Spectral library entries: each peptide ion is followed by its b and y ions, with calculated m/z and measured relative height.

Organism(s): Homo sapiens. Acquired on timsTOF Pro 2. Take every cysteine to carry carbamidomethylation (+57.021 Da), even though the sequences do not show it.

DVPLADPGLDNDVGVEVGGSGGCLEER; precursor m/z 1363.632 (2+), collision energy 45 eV
496.277,778 b5
611.304,746 b6
763.340,698 y6
878.462,524 b9
907.394,571 y8
993.489,1000 b10
1021.437,619 y10
1321.627,793 b13

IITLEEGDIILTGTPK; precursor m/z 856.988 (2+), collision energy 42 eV
227.175,865 b2
244.166,865 y2
328.223,430 b3
345.213,251 y3
402.235,280 y4
441.307,271 b4
503.282,493 y5
570.350,333 b5
616.366,531 y6
699.392,159 b6
729.451,1000 y7
756.414,348 b7
842.535,280 y8
871.441,488 b8
957.562,232 y9
984.525,179 b9
1014.583,947 y10
1097.609,232 b10
1143.626,676 y11
1272.668,430 y12
1385.752,526 y13
1486.800,217 y14

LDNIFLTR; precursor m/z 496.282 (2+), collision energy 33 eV
229.118,615 b2
276.167,308 y2
343.161,503 b3
389.251,775 y3
456.245,290 b4
536.319,479 y4
649.403,402 y5
763.446,124 y6
817.445,53 b7
878.473,1000 y7

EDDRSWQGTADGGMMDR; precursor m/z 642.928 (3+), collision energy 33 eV
421.186,490 y3
516.205,152 b4
552.227,407 y4
603.237,324 b5
609.248,441 y5
631.258,648 b11^2+
666.270,1000 y6
781.297,724 y7
784.341,324 y14^2+
789.316,359 b6
841.854,421 y15^2+
852.334,821 y8
899.368,90 y16^2+
917.375,166 b7
953.382,324 y9
974.396,290 b8
1010.403,448 y10
1075.444,241 b9
1138.462,324 y11
1146.481,262 b10

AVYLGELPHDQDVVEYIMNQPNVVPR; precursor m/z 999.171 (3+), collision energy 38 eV
272.172,878 y2
334.176,386 b3
371.240,886 y3
405.235,400 y7^2+
447.260,521 b4
470.309,264 y4
504.282,721 b5
527.777,686 y9^2+
584.352,386 y5
633.324,550 b6
665.850,64 y11^2+
669.820,257 b12^2+
681.404,1000 y6
719.354,471 b13^2+
746.408,607 b7
809.463,850 y7
833.410,371 b15^2+
914.941,471 b16^2+
923.506,293 y8
971.483,479 b17^2+
1037.004,443 b18^2+
1054.546,593 y9
1077.026,329 y18^2+
1094.025,471 b19^2+
1095.547,164 b10
1125.552,286 y19^2+
1158.054,493 b20^2+
1167.630,436 y10
1182.094,350 y20^2+
1206.581,386 b21^2+
1223.605,164 b11
1275.126,550 y22^2+
1313.136,421 b23^2+
1330.694,428 y11
1331.668,150 y23^2+
1437.701,64 b13
1665.812,207 b15

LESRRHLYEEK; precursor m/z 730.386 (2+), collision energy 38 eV
568.261,217 y4
642.368,1000 b5
681.345,304 y5
779.427,742 b6
818.404,361 y6
892.511,304 b7
974.505,376 y7

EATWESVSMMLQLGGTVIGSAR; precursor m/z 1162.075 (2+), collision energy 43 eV
390.210,792 y4
503.294,1000 y5
602.362,662 y6
704.289,662 b6
760.431,520 y8
817.453,649 y9
1058.595,312 y11
1152.470,532 b10
1171.679,805 y12
1302.720,480 y13

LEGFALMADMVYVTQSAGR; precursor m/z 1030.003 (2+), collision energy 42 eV
243.134,449 b2
300.155,442 b3
303.178,192 y3
390.210,141 y4
447.224,603 b4
518.261,1000 b5
518.268,321 y5
619.316,160 y6
631.345,404 b6
718.384,455 y7
762.385,173 b7
833.423,122 b8
881.448,545 y8
948.450,545 b9
980.516,391 y9
1079.490,410 b10
1111.556,680 y10
1178.558,321 b11
1226.583,461 y11
1297.620,250 y12
1428.661,359 y13
1440.690,321 b13
1612.782,289 y15

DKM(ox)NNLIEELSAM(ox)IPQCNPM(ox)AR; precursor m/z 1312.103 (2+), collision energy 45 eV
764.318,865 y6
989.429,406 y8
1102.513,729 y9
1103.504,635 b9
1303.620,878 b11
1374.657,1000 b12
1521.692,648 b13
1634.776,757 b14

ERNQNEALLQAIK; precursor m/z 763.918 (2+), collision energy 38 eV
331.234,436 y3
400.194,873 b3
528.253,1000 b4
572.377,840 y5
642.295,745 b5
685.461,415 y6
771.338,415 b6
842.375,383 b7
885.540,553 y8
955.459,766 b8
1068.543,96 b9
1127.642,702 y10
1196.602,681 b10
1267.639,840 b11
1380.723,266 b12
1397.786,766 y12

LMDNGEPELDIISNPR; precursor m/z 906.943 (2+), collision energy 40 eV
272.172,561 y2
360.159,280 b3
386.215,1000 y3
473.247,727 y4
586.331,939 y5
660.266,242 b6
699.415,553 y6
814.442,674 y7
886.361,712 b8
927.526,462 y8
1153.621,879 y10
1699.796,303 y15

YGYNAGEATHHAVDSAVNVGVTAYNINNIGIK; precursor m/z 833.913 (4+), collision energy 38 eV
260.197,207 y2
317.218,345 y3
430.302,328 y4
524.793,231 y9^2+
544.345,72 y5
560.311,269 y10^2+
569.235,200 b5
601.255,131 b11^2+
610.835,203 y11^2+
636.773,310 b12^2+
658.388,307 y6
660.370,110 y12^2+
743.821,197 b14^2+
771.472,486 y7
787.337,324 b15^2+
795.436,203 y15^2+
822.856,93 b16^2+
826.337,141 b8
872.390,317 b17^2+
885.515,166 y8
929.411,390 b18^2+
978.945,379 b19^2+
1007.456,1000 b20^2+
1048.579,352 y9
1056.990,355 b21^2+
1107.514,210 b22^2+
1119.616,228 y10
1135.100,141 y22^2+
1143.033,200 b23^2+
1201.502,155 b11
1203.630,128 y23^2+
1220.663,514 y11
1224.564,148 b24^2+
1486.635,128 b14

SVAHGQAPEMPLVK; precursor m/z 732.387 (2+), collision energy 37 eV
395.204,1000 b4
452.225,607 b5
456.318,583 y4
651.321,619 b7
813.454,428 y7
877.416,821 b9
884.491,107 y8
1008.457,857 b10
1069.571,381 y10
1105.510,738 b11
1206.630,440 y11

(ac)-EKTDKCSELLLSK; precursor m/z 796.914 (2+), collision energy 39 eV
234.145,1000 y2
347.229,876 y3
460.313,802 y4
573.397,543 y5
702.440,407 y6
891.388,691 b7
1020.430,914 b8
1133.514,506 b9
1246.598,753 b10
1359.682,556 b11